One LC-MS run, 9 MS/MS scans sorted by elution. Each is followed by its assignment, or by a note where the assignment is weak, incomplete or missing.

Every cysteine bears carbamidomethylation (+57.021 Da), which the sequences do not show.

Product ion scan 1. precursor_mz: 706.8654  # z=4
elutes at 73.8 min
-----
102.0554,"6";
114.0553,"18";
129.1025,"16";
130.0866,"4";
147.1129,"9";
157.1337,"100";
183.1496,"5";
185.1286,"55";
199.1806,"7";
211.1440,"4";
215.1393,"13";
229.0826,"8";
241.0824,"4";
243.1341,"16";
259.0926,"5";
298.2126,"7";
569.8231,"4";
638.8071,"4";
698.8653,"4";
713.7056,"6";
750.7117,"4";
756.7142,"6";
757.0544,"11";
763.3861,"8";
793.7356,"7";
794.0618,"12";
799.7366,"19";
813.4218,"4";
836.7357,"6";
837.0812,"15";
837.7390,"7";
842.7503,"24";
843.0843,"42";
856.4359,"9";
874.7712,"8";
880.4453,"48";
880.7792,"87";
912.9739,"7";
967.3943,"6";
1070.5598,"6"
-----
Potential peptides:
1. ALLEEEGEKLSVEEEIESQRHQLK isolated at M+1 (prob. 0.90)
Share of listed intensity explained: 81%
Ions assigned:
102.0554	E immonium
129.1025	y1-H2O
130.0866	y1-NH3
147.1129	y1
157.1337	a2
185.1286	b2
215.1393	internal LE-CO
241.0824	internal EE-H2O
243.1341	internal LE
259.0926	internal EE
298.2126	b3
569.8231	y9 2+
698.8653	y11 2+
713.7056	y18 3+
756.7142	y19 3+
757.0544	y19 3+ isotope
763.3861	y12 2+
799.7366	y20 3+
842.7503	y21 3+
843.0843	y21 3+ isotope
856.4359	y14 2+
880.4453	y22 3+
880.7792	y22 3+ isotope
912.9739	y15 2+

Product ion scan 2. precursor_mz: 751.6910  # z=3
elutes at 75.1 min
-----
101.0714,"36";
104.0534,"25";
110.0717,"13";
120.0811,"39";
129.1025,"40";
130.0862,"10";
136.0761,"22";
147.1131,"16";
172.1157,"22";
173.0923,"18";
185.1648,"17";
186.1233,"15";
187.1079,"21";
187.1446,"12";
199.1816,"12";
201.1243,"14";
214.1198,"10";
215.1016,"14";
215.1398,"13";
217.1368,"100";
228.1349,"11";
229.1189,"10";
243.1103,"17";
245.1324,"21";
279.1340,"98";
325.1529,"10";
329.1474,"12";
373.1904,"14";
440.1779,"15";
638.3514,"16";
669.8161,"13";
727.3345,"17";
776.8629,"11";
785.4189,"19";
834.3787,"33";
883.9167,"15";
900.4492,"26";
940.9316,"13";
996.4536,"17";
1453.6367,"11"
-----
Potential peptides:
1. MIQNVDVDGN[-17.0265]GQVDFSEFKK (prob. 0.65)
2. MIQNVDVDGNGQ[-17.0265]VDFSEFKK (prob. 0.05)
Positional isomers that this scan does not fully resolve.
Ions assigned for the first candidate:
101.0714	Q immonium
104.0534	M immonium
120.0811	F immonium
129.1025	y1-H2O
130.0862	y1-NH3
147.1131	y1
186.1233	internal NV-CO
187.1079	internal VD-CO
214.1198	internal NV
215.1016	internal VD
217.1368	a2
228.1349	internal QV
243.1103	internal QN
245.1324	b2
329.1474	internal NVD
373.1904	b3
638.3514	y5
669.8161	y12 2+
727.3345	y13 2+
776.8629	y14 2+
785.4189	y6
834.3787	y15 2+
883.9167	y16 2+
900.4492	y7
940.9316	y17 2+
996.4536	y18-NH3 2+

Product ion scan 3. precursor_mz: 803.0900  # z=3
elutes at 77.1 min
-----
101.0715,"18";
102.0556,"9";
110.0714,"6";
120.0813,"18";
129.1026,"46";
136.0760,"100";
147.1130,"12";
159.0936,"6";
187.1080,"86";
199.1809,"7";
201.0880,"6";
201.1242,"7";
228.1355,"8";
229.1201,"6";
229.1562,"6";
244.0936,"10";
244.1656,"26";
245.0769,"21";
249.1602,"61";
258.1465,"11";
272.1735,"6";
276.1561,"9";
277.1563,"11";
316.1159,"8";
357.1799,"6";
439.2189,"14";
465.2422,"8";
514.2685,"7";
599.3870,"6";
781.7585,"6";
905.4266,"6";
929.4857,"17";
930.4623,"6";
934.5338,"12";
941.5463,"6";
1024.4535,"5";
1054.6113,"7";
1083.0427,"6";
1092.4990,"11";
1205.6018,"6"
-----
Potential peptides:
1. KLQYLDSDELM[+15.9949]LNEVGGKLPK isolated at M+1 (prob. 0.90)
Share of listed intensity explained: 38%
Ions assigned:
101.0715	Q immonium
102.0556	E immonium
129.1026	y1-H2O
136.0760	Y immonium
147.1130	y1
244.1656	y2
599.3870	y6
941.5463	y9
1054.6113	y10
1083.0427	y19 2+
1205.6018	b10

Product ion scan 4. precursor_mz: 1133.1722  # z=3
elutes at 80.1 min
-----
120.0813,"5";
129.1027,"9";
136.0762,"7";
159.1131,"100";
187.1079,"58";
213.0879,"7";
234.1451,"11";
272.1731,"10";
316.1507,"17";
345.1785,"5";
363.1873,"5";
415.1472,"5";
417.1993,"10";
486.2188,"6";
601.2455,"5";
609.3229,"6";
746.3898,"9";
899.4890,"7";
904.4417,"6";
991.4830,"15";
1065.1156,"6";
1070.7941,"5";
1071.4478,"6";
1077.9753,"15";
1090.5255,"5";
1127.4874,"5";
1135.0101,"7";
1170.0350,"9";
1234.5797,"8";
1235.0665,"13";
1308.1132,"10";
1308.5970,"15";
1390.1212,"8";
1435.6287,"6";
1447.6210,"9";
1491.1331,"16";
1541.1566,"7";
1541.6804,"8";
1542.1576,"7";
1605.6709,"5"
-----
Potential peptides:
1. SVETSDYFEAISEEKMDSEEVSSAHFVESK isolated at M+1 (prob. 0.90)
Share of listed intensity explained: 69%
Ions assigned:
120.0813	F immonium
129.1027	y1-H2O
136.0762	Y immonium
159.1131	a2
187.1079	b2
234.1451	y2
316.1507	b3
345.1785	y3-H2O
363.1873	y3
417.1993	b4
486.2188	b5-H2O
601.2455	b6-H2O
609.3229	y5
746.3898	y6
904.4417	y8
991.4830	y9
1077.9753	y19 2+
1170.0350	y21 2+
1234.5797	y22 2+
1308.1132	y23 2+
1541.1566	y27 2+
1605.6709	y28 2+

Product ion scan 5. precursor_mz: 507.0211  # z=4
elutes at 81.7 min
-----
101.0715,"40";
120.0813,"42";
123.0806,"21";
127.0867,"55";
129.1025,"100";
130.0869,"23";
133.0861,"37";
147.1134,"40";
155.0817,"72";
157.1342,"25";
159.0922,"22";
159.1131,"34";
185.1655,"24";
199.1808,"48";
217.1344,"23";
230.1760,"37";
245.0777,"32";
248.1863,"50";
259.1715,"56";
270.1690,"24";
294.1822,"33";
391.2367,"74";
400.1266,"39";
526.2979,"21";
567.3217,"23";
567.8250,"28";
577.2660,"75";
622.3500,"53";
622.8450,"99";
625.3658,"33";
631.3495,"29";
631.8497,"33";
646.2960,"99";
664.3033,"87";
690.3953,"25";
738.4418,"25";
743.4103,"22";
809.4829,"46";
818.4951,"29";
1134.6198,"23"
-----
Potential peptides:
1. RFSDASVQSDIKLWPFK isolated at M+1 (prob. 0.99)
Share of listed intensity explained: 56%
Ions assigned:
101.0715	Q immonium
120.0813	F immonium
129.1025	y1-H2O
130.0869	y1-NH3
147.1134	y1
159.0922	W immonium
294.1822	y2
391.2367	y3
567.3217	y9 2+
567.8250	y9 2+ isotope
577.2660	b5
622.3500	y10-H2O 2+
622.8450	y10-NH3 2+
631.3495	y10 2+
631.8497	y10 2+ isotope
646.2960	b6-H2O
664.3033	b6
690.3953	y5
818.4951	y6

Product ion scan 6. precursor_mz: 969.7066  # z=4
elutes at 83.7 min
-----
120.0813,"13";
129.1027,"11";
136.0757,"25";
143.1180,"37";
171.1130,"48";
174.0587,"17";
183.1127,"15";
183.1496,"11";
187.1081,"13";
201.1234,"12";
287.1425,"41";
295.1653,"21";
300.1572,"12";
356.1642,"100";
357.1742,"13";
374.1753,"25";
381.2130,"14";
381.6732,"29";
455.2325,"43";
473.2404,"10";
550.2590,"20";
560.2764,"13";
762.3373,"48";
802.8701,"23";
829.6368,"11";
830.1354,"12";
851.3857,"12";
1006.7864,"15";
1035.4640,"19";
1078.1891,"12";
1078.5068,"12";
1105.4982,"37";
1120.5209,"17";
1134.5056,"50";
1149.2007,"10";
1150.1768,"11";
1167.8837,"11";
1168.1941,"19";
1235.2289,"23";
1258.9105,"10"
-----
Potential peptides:
1. VAEQ[+0.9840]DVVMLRETFDPEQIHPFQSQGQTPDGSSGSR isolated at M+2 (prob. 0.35)
2. VAEQDVVMLRETFDPEQIHPFQSQGQTPDGSSGSR isolated at M+3 (prob. 0.10)
Either deamidation, or the instrument picked a heavier isotope.
Ions assigned for the first candidate:
120.0813	F immonium
143.1180	a2
171.1130	b2
300.1572	b3
381.6732	y8 2+
550.2590	y6
762.3373	y8
1120.5209	y21 2+
1149.2007	y31 3+
1235.2289	y33 3+
1258.9105	y34 3+

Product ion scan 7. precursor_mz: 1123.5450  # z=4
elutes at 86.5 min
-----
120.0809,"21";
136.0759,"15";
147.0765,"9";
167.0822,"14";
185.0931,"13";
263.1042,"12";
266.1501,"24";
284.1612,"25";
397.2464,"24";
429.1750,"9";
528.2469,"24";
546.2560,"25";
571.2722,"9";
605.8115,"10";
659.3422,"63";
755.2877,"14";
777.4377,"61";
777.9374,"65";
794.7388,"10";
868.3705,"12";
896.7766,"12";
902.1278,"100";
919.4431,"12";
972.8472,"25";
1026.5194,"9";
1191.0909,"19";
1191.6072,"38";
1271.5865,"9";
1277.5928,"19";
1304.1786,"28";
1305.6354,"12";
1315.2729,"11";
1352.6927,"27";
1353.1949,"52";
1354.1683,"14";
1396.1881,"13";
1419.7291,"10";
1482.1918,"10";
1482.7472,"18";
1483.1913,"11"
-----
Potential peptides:
1. FDPSVLPYDSYEIGDSPPEPINFEVEKVDHEAAKEELQR isolated at M+2 (prob. 0.60)
Ions assigned:
120.0809	F immonium
136.0759	Y immonium
167.0822	internal PS-H2O
185.0931	internal PS
263.1042	b2
266.1501	internal PSV-H2O
284.1612	internal PSV
397.2464	internal PSVL
429.1750	b4-H2O
528.2469	b5-H2O
546.2560	b5
605.8115	y10 2+
659.3422	b6
755.2877	internal PYDSYE
902.1278	y23 3+
919.4431	b8
1191.0909	y20 2+
1277.5928	y33 3+
1304.1786	y22 2+
1352.6927	y23 2+
1353.1949	y23 2+ isotope
1396.1881	y24 2+

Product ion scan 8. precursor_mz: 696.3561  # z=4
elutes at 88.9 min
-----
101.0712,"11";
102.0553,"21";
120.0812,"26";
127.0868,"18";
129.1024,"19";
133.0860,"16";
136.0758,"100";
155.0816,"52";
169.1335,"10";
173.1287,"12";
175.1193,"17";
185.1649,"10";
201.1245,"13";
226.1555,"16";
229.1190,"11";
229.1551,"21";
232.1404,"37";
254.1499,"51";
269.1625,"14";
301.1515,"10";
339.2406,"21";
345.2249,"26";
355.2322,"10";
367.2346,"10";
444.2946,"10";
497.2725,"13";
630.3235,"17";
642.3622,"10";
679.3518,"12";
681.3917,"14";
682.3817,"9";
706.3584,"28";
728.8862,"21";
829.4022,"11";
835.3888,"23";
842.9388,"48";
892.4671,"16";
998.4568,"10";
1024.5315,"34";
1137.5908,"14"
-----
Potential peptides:
1. SKADDLLITRDEVLDVYEDM[+15.9949]VLGR isolated at M+1 (prob. 0.90)
Share of listed intensity explained: 48%
Ions assigned:
102.0553	E immonium
136.0758	Y immonium
175.1193	y1
201.1245	internal DL-CO
229.1190	internal DL
232.1404	y2
269.1625	b3-H2O
345.2249	y3
444.2946	y4
679.3518	b12 2+
706.3584	y6
728.8862	b13 2+
835.3888	y7
842.9388	b15 2+
892.4671	b16 2+
998.4568	y8

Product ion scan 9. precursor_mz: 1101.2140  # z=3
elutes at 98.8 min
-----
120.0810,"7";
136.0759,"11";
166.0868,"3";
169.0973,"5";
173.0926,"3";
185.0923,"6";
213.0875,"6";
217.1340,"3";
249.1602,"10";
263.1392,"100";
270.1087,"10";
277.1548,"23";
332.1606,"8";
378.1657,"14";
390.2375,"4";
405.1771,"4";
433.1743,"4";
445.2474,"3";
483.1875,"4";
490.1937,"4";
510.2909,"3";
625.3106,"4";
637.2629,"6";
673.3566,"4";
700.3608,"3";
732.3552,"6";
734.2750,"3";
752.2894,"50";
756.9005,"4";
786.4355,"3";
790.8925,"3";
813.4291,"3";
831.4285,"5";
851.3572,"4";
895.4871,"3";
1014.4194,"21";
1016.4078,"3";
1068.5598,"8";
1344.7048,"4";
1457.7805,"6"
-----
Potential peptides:
1. IYLPEGLLDKSDIPAYLTGEVPGDYGFDPF (prob. 0.90)
Precursor error: +2.5 ppm | Share of listed intensity explained: 71%
Ions assigned:
120.0810	F immonium
136.0759	Y immonium
166.0868	y1
169.0973	internal PA
185.0923	internal DP-CO
213.0875	internal DP
249.1602	a2
263.1392	y2
270.1087	internal PGD
277.1548	b2
332.1606	internal PAY
378.1657	y3
390.2375	b3
433.1743	internal PGDY
445.2474	internal IPAY
483.1875	internal DYGF
490.1937	internal PGDYG
510.2909	internal PEGLL
637.2629	internal PGDYGF
673.3566	b6
786.4355	b7
1014.4194	y9
1344.7048	b12
1457.7805	b13

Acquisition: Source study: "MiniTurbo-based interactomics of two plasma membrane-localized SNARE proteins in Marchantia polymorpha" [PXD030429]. Taxonomy: Marchantia polymorpha. The study sets up miniTurbo-based proximity biotin labelling in the liverwort Marchantia polymorpha, using the plasma membrane SNARE proteins MpSYP12A and MpSYP13B as baits. Streptavidin pulldowns are compared with a Myc co-immunoprecipitation approach to identify candidate interactors of each SNARE. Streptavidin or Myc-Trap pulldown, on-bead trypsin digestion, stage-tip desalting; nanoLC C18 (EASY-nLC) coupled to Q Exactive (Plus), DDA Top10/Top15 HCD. Proteolysis: trypsin. Acquired on Q Exactive with HCD.